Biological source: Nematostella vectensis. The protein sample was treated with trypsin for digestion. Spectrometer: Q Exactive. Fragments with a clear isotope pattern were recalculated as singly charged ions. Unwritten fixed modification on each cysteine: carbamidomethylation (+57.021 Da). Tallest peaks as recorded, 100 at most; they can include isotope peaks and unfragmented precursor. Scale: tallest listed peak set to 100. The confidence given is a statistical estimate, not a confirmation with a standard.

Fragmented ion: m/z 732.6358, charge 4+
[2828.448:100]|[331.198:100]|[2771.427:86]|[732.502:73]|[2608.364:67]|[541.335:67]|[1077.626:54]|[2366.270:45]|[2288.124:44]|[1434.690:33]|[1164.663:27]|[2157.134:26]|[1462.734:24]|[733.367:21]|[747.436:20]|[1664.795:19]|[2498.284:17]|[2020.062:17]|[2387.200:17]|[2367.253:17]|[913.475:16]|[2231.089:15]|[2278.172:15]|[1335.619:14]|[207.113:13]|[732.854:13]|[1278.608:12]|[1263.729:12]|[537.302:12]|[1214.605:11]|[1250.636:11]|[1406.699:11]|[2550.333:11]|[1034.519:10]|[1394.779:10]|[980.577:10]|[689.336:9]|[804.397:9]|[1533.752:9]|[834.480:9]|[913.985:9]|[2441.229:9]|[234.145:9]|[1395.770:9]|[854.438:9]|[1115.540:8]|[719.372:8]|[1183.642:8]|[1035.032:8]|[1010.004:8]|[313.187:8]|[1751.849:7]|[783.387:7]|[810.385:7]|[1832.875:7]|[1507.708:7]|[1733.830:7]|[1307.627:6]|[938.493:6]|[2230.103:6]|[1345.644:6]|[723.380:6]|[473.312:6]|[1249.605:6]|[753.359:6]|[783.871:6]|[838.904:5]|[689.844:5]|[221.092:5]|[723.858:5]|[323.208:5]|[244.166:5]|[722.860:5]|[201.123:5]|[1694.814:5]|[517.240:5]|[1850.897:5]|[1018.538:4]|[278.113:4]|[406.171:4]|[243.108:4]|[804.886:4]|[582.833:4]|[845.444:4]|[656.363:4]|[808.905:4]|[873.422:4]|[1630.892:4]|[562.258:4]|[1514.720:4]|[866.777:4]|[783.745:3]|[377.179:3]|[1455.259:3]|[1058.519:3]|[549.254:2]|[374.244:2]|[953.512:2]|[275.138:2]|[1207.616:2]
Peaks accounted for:
| m/z | ion |
|---|---|
| 221.092 | internal GY |
| 234.145 | y2 |
| 243.108 | internal GGQ |
| 278.113 | internal GYG |
| 313.187 | y3-H2O |
| 323.208 | internal PPK |
| 331.198 | y3 |
| 377.179 | b4 |
| 406.171 | internal YGGQ |
| 537.302 | internal PPKVD |
| 541.335 | y5 |
| 562.258 | b6 |
| 582.833 | y11++ |
| 656.363 | y6 |
| 719.372 | y20+++ |
| 873.422 | b17-H2O++ |
| 980.577 | y9 |
| 1077.626 | y10 |
| 1164.663 | y11 |
| 1183.642 | y22++ |
| 1263.729 | y12 |
| 1394.779 | y13 |
| 1406.699 | a14 |
| 1434.690 | b14 |
| 1533.752 | b15 |
| 1630.892 | y15 |
| 1664.795 | b16 |
| 1832.875 | b18-H2O |
| 1850.897 | b18 |
| 2366.270 | y22 |
| 2387.200 | b23 |
| 2608.364 | y25 |
| 2771.427 | y26 |
| 2828.448 | y27 |
What it could be: {"VGYGGQPIHGSPFHVMVSPPKVDPIPSK": "99%"}
Modified residues: none
Molecular formula: C135H207N35O36S
Error: -0.8 ppm
Backbone bonds with an ion: 17 of 27
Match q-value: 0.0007
Species: Nematostella vectensis
Observed mass: 2926.514 Da